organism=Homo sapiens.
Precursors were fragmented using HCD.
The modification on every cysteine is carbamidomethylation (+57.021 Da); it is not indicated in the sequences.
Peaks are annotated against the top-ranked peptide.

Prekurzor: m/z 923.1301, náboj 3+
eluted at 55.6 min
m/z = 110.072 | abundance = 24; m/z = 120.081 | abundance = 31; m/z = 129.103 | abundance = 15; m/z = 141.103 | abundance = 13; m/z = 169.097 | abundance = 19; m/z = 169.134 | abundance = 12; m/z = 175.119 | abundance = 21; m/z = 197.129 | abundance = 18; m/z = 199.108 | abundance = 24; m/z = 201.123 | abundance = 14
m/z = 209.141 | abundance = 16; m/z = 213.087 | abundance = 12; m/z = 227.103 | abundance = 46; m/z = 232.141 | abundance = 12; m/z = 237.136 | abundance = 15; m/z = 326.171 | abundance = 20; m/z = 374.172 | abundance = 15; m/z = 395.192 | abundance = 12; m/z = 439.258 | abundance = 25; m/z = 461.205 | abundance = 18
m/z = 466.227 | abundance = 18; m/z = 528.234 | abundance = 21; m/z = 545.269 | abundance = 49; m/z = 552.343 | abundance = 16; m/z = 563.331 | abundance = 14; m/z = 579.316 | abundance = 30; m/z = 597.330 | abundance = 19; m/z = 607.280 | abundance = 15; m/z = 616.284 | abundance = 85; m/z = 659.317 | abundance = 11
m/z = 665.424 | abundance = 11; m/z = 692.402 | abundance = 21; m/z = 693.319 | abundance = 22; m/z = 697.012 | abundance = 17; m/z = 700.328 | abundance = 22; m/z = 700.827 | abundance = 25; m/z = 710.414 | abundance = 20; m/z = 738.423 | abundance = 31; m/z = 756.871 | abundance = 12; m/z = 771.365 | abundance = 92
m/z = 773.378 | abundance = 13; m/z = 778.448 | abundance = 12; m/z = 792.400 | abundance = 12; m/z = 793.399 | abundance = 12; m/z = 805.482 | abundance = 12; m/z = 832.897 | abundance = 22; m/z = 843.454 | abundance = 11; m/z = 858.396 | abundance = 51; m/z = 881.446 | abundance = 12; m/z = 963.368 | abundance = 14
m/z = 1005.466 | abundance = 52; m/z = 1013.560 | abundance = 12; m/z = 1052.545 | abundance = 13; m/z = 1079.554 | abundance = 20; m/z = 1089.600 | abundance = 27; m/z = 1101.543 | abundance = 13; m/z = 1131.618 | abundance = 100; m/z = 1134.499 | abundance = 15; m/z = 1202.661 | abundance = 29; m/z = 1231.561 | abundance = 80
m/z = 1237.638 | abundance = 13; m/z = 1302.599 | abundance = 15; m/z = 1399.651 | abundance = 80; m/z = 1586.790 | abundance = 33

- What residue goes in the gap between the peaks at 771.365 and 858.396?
  The residue matching the gap of 87.031 is serine (S), residue mass 87.032.

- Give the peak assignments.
  - y1, 175.119
- y2, 232.141
- y5, 545.269
- y7, 771.365
- y8, 858.396
- y9, 1005.466
- y10, 1134.499
- y11, 1231.561
- y11++, 616.284
- y12, 1302.599
- y13, 1399.651
- y13++, 700.328
- y14++, 756.871
- b6, 597.330
- b7, 710.414
- y11-H2O++, 607.280
- b5-H2O, 466.227
- b6-H2O, 579.316
- b7-H2O, 692.402
- b8-H2O, 805.482
- b12-H2O, 1237.638
- AP-CO internal, 141.103
- AP internal, 169.097
- PV-CO internal, 169.134
- PV internal, 197.129
- PE-CO internal, 199.108
- LS internal, 201.123
- PE internal, 227.103
- PVE internal, 326.171
- PEF internal, 374.172
- PAPE internal, 395.192
- PVEL internal, 439.258
- PEFS internal, 461.205
- PVELI internal, 552.343
- PVELIL internal, 665.424
- F immonium, 120.081
- y13++ iso1, 700.827

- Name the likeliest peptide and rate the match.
  SAPVELILSDETLPAPEFSPEPESGR (99%)

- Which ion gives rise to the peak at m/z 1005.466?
  The signal at m/z 1005.466 corresponds to y9, namely the last 9 residues (FSPEPESGR), charge 1+.

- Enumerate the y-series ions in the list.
  y1, y2, y5, y7, y8, y9, y10, y11, y12, y13 and y14.

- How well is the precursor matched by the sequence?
  That is an error of +3.1 ppm, since the calculated m/z is 923.1273.

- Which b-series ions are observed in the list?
  b6 and b7.